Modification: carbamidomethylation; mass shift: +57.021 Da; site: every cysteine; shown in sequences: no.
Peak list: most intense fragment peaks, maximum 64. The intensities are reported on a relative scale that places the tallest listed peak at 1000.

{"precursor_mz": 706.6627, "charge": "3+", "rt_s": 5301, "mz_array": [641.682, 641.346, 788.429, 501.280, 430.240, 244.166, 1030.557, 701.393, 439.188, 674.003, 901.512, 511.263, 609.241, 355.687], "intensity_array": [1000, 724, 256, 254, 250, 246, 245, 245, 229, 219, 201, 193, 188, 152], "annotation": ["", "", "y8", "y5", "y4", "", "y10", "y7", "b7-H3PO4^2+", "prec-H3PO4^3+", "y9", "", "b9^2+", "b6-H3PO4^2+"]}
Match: ARRES[+79.9663]QS[+79.9663]IELSSLAPGTR, probability 90%
Modified residues: phosphorylation on S5 and phosphorylation on S7
Chemical formula: C80H142N28O35P2
Calculated monoisotopic mass: 2116.9668 Da
Matched intensity: 51%
Bonds covered: 6 of 17
Precursor neutral mass: 2116.966 Da
Order not shown by the fragments: A1-I8, S12-L13, P15-R18

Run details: The origin of the sample is Caenorhabditis elegans. Cleaved with trypsin. MS instrument: Q Exactive HF | fragmentation: HCD.